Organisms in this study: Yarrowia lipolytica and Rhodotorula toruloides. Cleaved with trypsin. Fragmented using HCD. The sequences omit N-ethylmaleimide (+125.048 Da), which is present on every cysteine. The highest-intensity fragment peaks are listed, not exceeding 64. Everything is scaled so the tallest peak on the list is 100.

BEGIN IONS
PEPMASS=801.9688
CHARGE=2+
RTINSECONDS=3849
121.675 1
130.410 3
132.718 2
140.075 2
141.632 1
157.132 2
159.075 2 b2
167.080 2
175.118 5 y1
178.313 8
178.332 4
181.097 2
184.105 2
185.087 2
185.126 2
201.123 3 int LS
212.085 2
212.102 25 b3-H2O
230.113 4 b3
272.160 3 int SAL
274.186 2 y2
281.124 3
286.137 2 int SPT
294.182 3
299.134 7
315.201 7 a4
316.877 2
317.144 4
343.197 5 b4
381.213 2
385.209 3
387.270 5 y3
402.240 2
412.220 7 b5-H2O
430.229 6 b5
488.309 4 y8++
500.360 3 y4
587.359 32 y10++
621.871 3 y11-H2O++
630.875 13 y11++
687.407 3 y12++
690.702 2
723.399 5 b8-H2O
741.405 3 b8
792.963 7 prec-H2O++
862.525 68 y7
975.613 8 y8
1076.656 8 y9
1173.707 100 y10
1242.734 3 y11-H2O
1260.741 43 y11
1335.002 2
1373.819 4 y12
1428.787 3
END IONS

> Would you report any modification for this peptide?
Negative.

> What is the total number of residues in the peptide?
Length: 15 residues.

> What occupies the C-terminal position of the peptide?
Arginine, symbol R.

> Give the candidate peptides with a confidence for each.
ASALSPTLPQHLLVR
Probability: 99%